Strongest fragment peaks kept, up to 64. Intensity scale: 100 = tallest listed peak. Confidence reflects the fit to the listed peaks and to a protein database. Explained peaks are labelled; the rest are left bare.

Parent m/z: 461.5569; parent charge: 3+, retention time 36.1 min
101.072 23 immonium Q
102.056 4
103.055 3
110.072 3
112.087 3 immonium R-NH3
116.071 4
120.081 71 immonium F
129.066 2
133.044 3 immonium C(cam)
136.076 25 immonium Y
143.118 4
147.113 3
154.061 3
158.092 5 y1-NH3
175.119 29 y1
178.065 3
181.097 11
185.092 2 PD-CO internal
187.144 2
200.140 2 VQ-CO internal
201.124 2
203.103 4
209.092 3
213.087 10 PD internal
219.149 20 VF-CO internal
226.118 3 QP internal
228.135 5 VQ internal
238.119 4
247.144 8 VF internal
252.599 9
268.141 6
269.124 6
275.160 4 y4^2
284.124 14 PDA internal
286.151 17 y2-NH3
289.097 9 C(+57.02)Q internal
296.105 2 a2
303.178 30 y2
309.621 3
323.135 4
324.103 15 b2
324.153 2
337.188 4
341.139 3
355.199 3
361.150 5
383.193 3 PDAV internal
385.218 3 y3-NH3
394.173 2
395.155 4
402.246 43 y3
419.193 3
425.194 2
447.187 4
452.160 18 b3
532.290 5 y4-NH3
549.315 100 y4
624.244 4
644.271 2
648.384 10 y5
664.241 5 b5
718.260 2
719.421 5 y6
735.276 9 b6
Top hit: YC(+57.02)QPDAVFVQR (confidence 99%)
Modifications: carbamidomethylation on C2
Chemical formula: C61H91N17O18S
Calculated monoisotopic mass: 1381.6449 Da
Mass error: +2.9 ppm
Share of listed intensity explained: 80%
Backbone bonds with an ion: 8 of 10
Precursor neutral mass: 1381.649 Da
Order taken from the database: Y1-C2, P4-D5

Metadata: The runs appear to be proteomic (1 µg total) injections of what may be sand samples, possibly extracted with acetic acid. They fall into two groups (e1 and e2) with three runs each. Peptides were produced with trypsin as the protease. Fragmentation by HCD.